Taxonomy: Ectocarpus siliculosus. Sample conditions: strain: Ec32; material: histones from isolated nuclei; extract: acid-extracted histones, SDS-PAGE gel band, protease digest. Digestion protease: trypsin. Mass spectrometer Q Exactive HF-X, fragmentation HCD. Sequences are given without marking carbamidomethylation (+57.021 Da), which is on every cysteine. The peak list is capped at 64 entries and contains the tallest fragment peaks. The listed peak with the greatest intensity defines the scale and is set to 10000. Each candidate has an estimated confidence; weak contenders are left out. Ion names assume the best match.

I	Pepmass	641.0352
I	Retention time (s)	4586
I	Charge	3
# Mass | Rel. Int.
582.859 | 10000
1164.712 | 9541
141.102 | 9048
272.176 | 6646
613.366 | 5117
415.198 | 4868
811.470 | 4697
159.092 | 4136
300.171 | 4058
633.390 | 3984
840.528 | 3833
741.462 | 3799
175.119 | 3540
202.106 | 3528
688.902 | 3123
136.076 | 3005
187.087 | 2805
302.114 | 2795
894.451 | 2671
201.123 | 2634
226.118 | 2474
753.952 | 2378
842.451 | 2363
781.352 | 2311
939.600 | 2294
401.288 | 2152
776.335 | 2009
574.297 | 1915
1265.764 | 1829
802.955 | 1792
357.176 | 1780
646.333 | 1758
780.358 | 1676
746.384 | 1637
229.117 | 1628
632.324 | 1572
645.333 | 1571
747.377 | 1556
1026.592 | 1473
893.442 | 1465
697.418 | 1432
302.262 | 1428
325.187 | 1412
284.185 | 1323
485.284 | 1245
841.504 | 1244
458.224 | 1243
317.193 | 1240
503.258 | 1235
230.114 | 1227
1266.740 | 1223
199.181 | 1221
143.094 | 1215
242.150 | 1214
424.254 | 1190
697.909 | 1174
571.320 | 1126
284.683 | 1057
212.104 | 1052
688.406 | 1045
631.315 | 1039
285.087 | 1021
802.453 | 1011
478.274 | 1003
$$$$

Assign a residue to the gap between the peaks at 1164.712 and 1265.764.
The gap equals 101.052 and corresponds to threonine (T), which has a residue mass of 101.048.

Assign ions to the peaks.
{"y1 +R": 175.12, "y3 +LL": 401.29, "y5 +PD": 613.37, "y6 +K": 741.46, "y7 +V": 840.53, "y8 +V": 939.60, "y10 +PQ": 1164.71, "y10^2": 582.86, "y11 +T": 1265.76, "y11^2": 633.39, "y12^2 +Q": 697.42, "y13^2 +I": 753.95, "y14^2 +D": 811.47, "b2 +LW": 300.17, "b3 +D": 415.20, "y12-H2O^2": 688.41, "y12-NH3^2": 688.90, "y14-NH3^2": 802.96, "a2": 272.18, "int DI-CO": 201.12, "int QT-H2O": 212.10, "int PQ": 226.12, "int DI": 229.12, "int QT": 230.11, "int IQ": 242.15, "int WD": 302.11, "int PQV": 325.19, "int DIQ": 357.18, "int PQVV": 424.25, "int DIQT": 458.22, "imm(W)": 159.09}

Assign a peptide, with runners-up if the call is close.
LWDIQTPQVVKPDLLR (99%)
Probable co-eluting peptide: YRPDVPILAFTAAADAAR (3+, m/z 640.01): y3 317.19, y5 503.26, y6 574.30, y7 645.33, y8 746.38